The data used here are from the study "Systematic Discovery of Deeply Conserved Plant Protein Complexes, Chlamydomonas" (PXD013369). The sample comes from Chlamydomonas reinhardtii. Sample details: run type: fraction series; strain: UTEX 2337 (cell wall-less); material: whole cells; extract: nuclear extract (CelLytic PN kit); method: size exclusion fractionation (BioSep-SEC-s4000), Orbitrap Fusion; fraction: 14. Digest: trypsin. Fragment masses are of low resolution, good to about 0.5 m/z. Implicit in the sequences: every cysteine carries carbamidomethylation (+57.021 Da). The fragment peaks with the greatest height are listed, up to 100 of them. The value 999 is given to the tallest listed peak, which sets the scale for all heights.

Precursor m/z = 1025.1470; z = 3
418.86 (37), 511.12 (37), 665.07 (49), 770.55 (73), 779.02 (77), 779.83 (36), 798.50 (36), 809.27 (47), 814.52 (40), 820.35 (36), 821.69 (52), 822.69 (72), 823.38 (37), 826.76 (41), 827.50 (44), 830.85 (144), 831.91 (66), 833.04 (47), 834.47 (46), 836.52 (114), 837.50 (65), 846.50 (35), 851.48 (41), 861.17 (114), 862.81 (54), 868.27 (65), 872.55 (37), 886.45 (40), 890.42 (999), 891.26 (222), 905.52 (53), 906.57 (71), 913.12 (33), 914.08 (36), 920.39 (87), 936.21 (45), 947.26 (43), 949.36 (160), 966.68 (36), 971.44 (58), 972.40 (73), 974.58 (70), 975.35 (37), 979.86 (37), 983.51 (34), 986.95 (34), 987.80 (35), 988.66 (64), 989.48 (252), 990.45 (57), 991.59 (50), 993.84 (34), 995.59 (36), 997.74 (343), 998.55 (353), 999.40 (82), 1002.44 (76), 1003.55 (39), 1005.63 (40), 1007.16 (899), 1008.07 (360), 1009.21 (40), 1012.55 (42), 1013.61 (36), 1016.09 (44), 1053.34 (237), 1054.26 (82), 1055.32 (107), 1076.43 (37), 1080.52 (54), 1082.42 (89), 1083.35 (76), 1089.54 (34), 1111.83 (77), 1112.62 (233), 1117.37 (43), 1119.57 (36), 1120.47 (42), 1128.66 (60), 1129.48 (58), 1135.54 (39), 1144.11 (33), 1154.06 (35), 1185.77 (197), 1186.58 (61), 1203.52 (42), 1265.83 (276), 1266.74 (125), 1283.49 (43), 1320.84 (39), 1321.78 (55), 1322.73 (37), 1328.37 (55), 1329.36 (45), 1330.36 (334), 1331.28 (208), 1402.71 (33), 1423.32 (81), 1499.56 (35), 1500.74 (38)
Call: DLSVECFNDPDEIHGPLDPSPPPEGALR
Est. probability: 99%
PTMs: only the fixed ones | Formula: C133H201N35O47S | Calculated monoisotopic mass: 3072.4135 Da | Precursor mass error: +1.9 ppm | Explained intensity: 20% | Backbone bonds with an ion: 11 of 27 | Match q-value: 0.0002 | Protein: SRCR domain-containing protein (CHLRE_02g099350v5, A0A2K3E279) | Position in protein: 496-523
Fragment ions:
m/z 770.55: y15^2
m/z 836.52: y8 or b14^2
m/z 851.48: b7
m/z 920.39: y25^3
m/z 949.36: y18^2 or y26^3
m/z 997.74: y19^2
m/z 1055.32: y20^2
m/z 1080.52: b9
m/z 1135.54: y11
m/z 1185.77: y22^2
m/z 1265.83: y23^2
m/z 1330.36: y24^2
m/z 1402.71: y14
m/z 1423.32: y26^2